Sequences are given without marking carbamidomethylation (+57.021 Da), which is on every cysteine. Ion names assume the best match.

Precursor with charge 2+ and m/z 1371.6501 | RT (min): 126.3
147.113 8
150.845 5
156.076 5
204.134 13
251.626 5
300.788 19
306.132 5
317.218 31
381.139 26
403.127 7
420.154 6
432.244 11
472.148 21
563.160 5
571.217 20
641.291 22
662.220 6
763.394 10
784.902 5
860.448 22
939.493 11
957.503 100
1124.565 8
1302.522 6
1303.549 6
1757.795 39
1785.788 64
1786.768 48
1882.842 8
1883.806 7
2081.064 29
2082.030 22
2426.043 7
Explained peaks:
147.113 y(1)+ +K
204.134 y(2)+ +G
317.218 y(3)+ +L
432.244 y(4)+ +D
763.394 y(7)+ +PYA
860.448 y(8)+ +P
957.503 y(9)+ +P
2081.064 y(18)+
403.127 b(3)+ +[+42.0106]-AEC
563.160 b(4)+ +C
662.220 b(5)+ +V
1785.788 b(14)+
1882.842 b(15)+ +P
939.493 y(9)-H2O+
1757.795 a(14)+
641.291 int(PPPYAD)
What it could be:
* [+42.0106]-AECCVPVCQRPICIPPPYADLGK (confidence 0.99)
Calculated mass: 2741.2798 Da; Backbone bonds with an ion: 10 of 22; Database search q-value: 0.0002; Order not shown by the fragments: A1-C3, P6-I14, P17-A19

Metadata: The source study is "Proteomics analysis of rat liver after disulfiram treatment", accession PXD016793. Source organism: Rattus norvegicus. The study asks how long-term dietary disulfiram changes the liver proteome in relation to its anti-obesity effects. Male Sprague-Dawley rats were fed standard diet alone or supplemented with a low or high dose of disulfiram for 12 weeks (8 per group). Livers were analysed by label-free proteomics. Sample details: strain: Sprague-Dawley; material: liver; treatment: none (standard diet alone); dose: 0 mg/kg body weight; medium: standard diet; time: 12 weeks. Digestion enzyme: trypsin. Run on Q Exactive, fragmented with HCD.